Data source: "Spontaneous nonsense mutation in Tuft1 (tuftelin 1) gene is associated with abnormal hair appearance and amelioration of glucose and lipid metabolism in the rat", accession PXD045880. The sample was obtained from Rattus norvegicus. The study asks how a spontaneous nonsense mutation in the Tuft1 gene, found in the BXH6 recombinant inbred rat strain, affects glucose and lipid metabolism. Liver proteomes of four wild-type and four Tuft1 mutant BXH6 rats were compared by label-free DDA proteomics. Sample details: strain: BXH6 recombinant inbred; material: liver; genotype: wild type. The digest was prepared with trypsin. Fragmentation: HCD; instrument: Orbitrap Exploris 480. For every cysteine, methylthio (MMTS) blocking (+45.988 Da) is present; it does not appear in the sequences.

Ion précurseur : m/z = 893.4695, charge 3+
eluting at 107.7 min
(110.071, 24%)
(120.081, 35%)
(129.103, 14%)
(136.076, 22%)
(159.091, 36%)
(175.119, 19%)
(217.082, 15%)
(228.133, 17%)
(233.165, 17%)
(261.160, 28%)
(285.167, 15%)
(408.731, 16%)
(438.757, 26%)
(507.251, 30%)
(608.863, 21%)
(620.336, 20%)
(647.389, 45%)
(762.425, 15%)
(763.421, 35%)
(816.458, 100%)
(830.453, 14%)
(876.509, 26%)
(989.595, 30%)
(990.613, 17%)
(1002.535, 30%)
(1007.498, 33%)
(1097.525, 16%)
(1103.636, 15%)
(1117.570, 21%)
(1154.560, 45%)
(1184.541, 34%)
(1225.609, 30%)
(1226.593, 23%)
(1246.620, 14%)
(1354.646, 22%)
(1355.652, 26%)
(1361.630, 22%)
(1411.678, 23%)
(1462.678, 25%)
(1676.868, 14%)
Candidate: RQPPVANLINLTDEDWPVLSSGTR (99%)
PTMs: none | Monoisotopic mass: 2677.3824 Da | Precursor mass error: +1.6 ppm | Cleavages seen: 14 of 23 | Precursor neutral mass: 2677.387 Da | Stretches of unproven order: R1-Q2, P3-N7, P17-V18, S20-T23
Assignments:
(110.071, 24%) "none"
(120.081, 35%) "none"
(129.103, 14%) "none"
(136.076, 22%) "none"
(159.091, 36%) "imm. W"
(175.119, 19%) "y(1)"
(217.082, 15%) "none"
(228.133, 17%) "internal NL"
(233.165, 17%) "none"
(261.160, 28%) "none"
(285.167, 15%) "b(2)"
(408.731, 16%) "y(8)^2+"
(438.757, 26%) "b(8)^2+"
(507.251, 30%) "y(5)"
(608.863, 21%) "b(11)^2+"
(620.336, 20%) "y(6)"
(647.389, 45%) "none"
(762.425, 15%) "none"
(763.421, 35%) "b(7)"
(816.458, 100%) "y(8)"
(830.453, 14%) "none"
(876.509, 26%) "b(8)"
(989.595, 30%) "b(9)"
(990.613, 17%) "none"
(1002.535, 30%) "y(9)"
(1007.498, 33%) "none"
(1097.525, 16%) "none"
(1103.636, 15%) "b(10)"
(1117.570, 21%) "y(10)"
(1154.560, 45%) "none"
(1184.541, 34%) "none"
(1225.609, 30%) "none"
(1226.593, 23%) "none"
(1246.620, 14%) "y(11)"
(1354.646, 22%) "none"
(1355.652, 26%) "none"
(1361.630, 22%) "y(12)"
(1411.678, 23%) "none"
(1462.678, 25%) "y(13)"
(1676.868, 14%) "b(15)"
Probable co-eluting peptide: TDLTEAFNMDPVYLR/2 at m/z 892.93, with b(2) 217.082, y(5) 647.389, y(8) 1007.498, y(9) 1154.560, y(10) 1225.609, y(11) 1354.646